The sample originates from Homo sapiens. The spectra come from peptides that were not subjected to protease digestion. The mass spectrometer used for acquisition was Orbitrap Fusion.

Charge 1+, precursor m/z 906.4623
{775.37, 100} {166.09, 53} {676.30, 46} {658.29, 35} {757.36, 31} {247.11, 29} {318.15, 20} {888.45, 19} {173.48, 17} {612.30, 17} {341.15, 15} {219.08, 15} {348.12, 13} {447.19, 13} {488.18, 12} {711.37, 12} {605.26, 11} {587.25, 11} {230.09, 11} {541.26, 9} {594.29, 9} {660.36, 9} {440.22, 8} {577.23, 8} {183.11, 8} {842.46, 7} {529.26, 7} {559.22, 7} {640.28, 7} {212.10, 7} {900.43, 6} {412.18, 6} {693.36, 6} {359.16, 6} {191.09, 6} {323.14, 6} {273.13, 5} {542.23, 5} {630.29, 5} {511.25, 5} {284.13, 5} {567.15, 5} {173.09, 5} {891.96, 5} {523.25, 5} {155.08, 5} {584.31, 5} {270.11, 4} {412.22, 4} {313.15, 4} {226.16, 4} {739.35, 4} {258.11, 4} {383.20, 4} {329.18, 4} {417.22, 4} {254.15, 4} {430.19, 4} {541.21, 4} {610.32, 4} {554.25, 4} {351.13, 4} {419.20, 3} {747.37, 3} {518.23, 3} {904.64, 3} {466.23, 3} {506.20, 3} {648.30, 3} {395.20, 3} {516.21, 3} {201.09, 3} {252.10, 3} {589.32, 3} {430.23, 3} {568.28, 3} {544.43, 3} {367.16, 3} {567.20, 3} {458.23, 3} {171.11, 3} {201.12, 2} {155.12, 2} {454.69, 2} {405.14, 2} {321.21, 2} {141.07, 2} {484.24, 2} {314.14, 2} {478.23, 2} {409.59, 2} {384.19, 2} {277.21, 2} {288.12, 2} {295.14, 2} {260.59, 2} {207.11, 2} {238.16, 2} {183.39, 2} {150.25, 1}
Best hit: VM[Oxidation]AEGTAVL (99%)
Molecular formula: C38H67N9O14S
Precursor error: +2.4 ppm
Explained intensity: 59%
Backbone bonds with an ion: 6 of 8
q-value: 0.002
Protein: MOB-like protein phocein (MOB4, Q9Y3A3)
Organism: Homo sapiens
Ions assigned: 589.32: y6 | 660.36: y7 | 247.11: b2 | 318.15: b3 | 447.19: b4 | 605.26: b6 | 676.30: b7 | 775.37: b8 | 183.11: b2-CH4SO | 254.15: b3-CH4SO | 383.20: b4-CH4SO | 440.22: b5-CH4SO | 541.26: b6-CH4SO | 587.25: b6-H2O | 612.30: b7-CH4SO | 658.29: b7-H2O | 711.37: b8-CH4SO | 757.36: b8-H2O | 419.20: a4 | 648.30: a7 | 747.37: a8 | 842.46: parent-CH4SO | 888.45: parent-H2O | 155.08: internal TA-H2O | 171.11: internal AV | 173.09: internal TA | 191.09: internal M[Oxidation]A-CO | 201.09: internal AE | 219.08: internal M[Oxidation]A | 258.11: internal AEG | 270.11: internal EGT-H2O | 288.12: internal EGT | 329.18: internal GTAV | 348.12: internal M[Oxidation]AE | 359.16: internal AEGT | 405.14: internal M[Oxidation]AEG